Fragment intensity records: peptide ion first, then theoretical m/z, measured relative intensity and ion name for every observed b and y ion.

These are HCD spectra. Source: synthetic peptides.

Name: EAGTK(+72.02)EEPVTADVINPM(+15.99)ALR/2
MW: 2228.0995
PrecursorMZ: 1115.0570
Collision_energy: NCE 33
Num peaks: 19
175.119 28 y1
201.087 7 b2
258.108 5 b3
288.203 6 y2
359.240 9 y3
559.272 12 b5
603.328 42 y5
688.315 7 b6
717.371 26 y6
817.357 11 b7
830.455 21 y7
929.524 24 y8
1044.551 17 y9
1114.526 18 b10
1115.588 38 y10
1216.635 33 y11
1412.757 100 y13
1541.799 18 y14
1670.842 14 y15

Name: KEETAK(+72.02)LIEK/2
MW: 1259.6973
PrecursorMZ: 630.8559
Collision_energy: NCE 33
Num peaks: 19
147.113 71 y1
258.145 100 b2
276.155 61 y2
380.198 15 b6^2+
387.187 16 b3
389.239 39 y3
488.235 3 b4
493.282 4 b8^2+
502.324 30 y4
559.272 11 b5
702.440 17 y5
759.388 29 b6
773.477 17 y6
872.472 37 b7
874.524 18 y7
985.556 17 b8
1003.567 31 y8
1114.599 5 b9
1132.610 20 y9

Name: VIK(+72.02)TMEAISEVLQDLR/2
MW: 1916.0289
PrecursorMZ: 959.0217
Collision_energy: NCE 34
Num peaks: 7
175.119 8 y1
213.160 3 b2
288.203 3 y2
413.276 12 b3
514.324 2 b4
959.516 100 y8
1504.768 6 y13

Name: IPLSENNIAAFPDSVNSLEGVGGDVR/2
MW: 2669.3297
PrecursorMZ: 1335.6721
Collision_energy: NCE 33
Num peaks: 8
175.119 57 y1
211.144 12 b2
274.187 100 y2
389.214 10 y3
411.260 10 b4
503.257 8 y5
659.347 41 y7
788.390 8 y8

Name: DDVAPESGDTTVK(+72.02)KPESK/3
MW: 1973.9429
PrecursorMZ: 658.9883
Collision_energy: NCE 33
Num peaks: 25
147.113 11 y1
231.061 39 b2
234.145 19 y2
330.130 67 b3
363.187 2 y3
401.167 9 b4
444.263 2 y7^2+
460.240 48 y4
494.787 1 y8^2+
545.311 4 y9^2+
588.335 21 y5
602.825 1 y10^2+
631.335 3 y11^2+
674.851 21 y12^2+
739.373 11 y13^2+
787.899 100 y14^2+
788.451 6 y6
823.418 26 y15^2+
887.520 11 y7
988.567 10 y8
1089.615 13 y9
1204.642 4 y10
1261.663 9 y11
1348.695 21 y12
1477.738 6 y13

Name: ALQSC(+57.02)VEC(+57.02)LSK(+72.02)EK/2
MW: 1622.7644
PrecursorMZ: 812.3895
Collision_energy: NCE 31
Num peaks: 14
147.113 100 y1
185.128 81 b2
276.155 28 y2
313.187 66 b3
400.219 39 b4
476.271 43 y3
483.234 4 y7^2+
563.304 82 y4
676.388 37 y5
720.329 10 y11^2+
788.361 12 b7
948.391 2 b8
1061.475 19 b9
1064.529 9 y8

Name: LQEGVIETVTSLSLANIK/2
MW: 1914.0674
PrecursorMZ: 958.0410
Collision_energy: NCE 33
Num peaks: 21
147.113 23 y1
242.150 100 b2
260.197 8 y2
371.193 40 b3
374.240 28 y3
428.214 29 b4
445.277 44 y4
527.282 28 b5
558.361 24 y5
645.393 46 y6
758.477 13 y7
769.409 4 b7
845.509 36 y8
946.557 67 y9
1045.625 29 y10
1146.673 62 y11
1275.715 73 y12
1388.800 69 y13
1487.868 6 y14
1544.889 21 y15
1673.932 17 y16

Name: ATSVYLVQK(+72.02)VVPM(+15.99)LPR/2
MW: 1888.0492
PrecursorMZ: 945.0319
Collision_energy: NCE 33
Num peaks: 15
175.119 43 y1
272.172 16 y2
359.193 20 b4
522.256 10 b5
629.344 100 y5
635.340 8 b6
728.412 36 y6
827.481 30 y7
1027.597 22 y8
1062.583 10 b9
1155.655 45 y9
1161.651 8 b10
1254.724 42 y10
1367.808 22 y11
1530.871 12 y12

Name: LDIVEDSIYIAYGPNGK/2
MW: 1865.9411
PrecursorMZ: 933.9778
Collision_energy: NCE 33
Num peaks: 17
147.113 11 y1
204.134 13 y2
229.118 66 b2
342.202 58 b3
415.230 52 y4
441.271 12 b4
472.251 100 y5
635.315 60 y6
706.352 73 y7
772.372 6 b7
819.436 30 y8
982.499 44 y9
1095.583 12 y10
1182.615 14 y11
1297.642 21 y12
1426.685 19 y13
1525.753 8 y14

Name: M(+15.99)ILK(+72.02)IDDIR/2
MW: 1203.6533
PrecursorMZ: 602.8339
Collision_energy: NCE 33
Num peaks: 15
175.119 15 y1
261.127 29 b2
288.203 89 y2
374.211 30 b3
403.230 13 y3
416.232 2 y6^2+
472.774 3 y7^2+
518.257 20 y4
574.327 6 b4
631.341 47 y5
687.411 1 b5
831.457 69 y6
917.465 7 b7
944.541 100 y7
1057.625 8 y8

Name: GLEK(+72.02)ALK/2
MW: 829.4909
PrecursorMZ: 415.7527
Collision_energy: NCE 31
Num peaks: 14
147.113 37 y1
171.113 37 b2
260.197 20 y2
286.158 1 b5^2+
300.155 3 b3
330.700 1 y5^2+
331.234 13 y3
387.242 8 y6^2+
500.271 2 b4
531.350 29 y4
571.309 3 b5
660.393 100 y5
684.393 4 b6
773.477 1 y6